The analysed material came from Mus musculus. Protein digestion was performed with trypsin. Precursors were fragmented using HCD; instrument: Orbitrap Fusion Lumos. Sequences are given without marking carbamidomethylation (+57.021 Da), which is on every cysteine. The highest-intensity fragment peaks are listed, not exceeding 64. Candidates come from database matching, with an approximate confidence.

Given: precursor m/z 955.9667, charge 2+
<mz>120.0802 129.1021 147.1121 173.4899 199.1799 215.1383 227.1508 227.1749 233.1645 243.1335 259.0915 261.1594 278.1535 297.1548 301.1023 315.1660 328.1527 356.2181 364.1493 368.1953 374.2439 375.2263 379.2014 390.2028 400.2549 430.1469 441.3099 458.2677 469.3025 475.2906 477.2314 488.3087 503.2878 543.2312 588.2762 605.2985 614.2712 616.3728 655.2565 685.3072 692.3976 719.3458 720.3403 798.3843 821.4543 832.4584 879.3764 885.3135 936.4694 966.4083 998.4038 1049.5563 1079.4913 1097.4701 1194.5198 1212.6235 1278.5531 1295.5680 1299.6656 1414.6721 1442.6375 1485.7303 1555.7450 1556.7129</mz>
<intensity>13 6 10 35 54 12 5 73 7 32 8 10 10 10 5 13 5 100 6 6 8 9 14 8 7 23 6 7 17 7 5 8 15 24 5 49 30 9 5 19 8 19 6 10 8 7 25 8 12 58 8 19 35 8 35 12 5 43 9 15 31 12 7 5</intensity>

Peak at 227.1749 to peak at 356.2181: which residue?
Here the gap is 129.0432, a match for glutamate (E) with its residue mass of 129.0426.

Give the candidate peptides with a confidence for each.
LLELFTDLSCNPETMK (firm)

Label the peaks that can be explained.
ion	m/z
b3	356.22
b2	227.17
y8	966.41
a2	199.18
y5	605.30
y11	1295.57
y10	1194.52
y9	1079.49
LE internal	243.13
y12	1442.64
y7	879.38
y6	719.35
b4	469.30
LELF internal	503.29
y3	379.20
F immonium	120.08
LE-28 internal	215.14
y2	278.15
LF internal	261.16
y1	147.11
b5	616.37
ELF internal	390.20
b7	832.46
LF-28 internal	233.16
FTD internal	364.15
a4	441.31
y1-18	129.10
y11-17	1278.55
PET internal	328.15
y5-17	588.28

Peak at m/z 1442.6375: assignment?
m/z 1442.6375 is due to y12, that is, the last 12 residues (FTDLSCNPETMK), charge 1+.

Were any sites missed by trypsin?
No missed cleavages.

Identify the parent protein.
BRO1 domain-containing protein BROX (Brox, Q8K2Q7), residues 43 to 58.

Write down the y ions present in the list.
y1, y2, y3, y5, y6, y7, y8, y9, y10, y11 and y12.